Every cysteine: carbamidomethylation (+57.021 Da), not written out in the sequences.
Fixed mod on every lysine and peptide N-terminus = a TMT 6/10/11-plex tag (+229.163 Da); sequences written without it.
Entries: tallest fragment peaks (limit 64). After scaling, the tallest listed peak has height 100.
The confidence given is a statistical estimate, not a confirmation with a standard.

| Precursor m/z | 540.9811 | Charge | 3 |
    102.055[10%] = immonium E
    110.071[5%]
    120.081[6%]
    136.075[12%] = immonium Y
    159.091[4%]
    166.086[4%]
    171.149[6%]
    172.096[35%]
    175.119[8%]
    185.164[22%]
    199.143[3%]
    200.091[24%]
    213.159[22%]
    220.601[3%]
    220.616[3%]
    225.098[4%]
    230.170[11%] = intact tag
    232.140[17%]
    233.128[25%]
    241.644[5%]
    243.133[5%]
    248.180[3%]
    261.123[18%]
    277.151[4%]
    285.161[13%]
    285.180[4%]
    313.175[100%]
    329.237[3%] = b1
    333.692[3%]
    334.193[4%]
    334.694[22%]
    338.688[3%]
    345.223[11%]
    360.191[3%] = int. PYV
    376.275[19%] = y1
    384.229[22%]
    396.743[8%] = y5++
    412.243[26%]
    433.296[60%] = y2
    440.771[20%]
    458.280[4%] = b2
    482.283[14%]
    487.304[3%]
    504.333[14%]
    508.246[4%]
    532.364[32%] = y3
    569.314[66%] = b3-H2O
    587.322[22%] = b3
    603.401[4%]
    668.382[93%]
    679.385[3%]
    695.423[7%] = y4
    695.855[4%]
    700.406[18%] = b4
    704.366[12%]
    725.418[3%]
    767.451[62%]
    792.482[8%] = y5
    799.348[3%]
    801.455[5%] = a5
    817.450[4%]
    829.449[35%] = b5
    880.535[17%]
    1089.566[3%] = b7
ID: VEELEPYVGK (confident)
Calculated mass: 1619.9176 Da
Share of listed intensity explained: 32%
Bonds covered: 9 of 9
Measured neutral mass: 1619.921 Da

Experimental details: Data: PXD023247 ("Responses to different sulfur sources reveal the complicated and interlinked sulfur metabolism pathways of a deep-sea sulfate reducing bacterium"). Sample organism: Oceanidesulfovibrio marinus. Sample details: run type: fraction series; strain: CS1; material: cells. Proteins were subjected to digestion with trypsin. Instrument: Q Exactive Plus, HCD.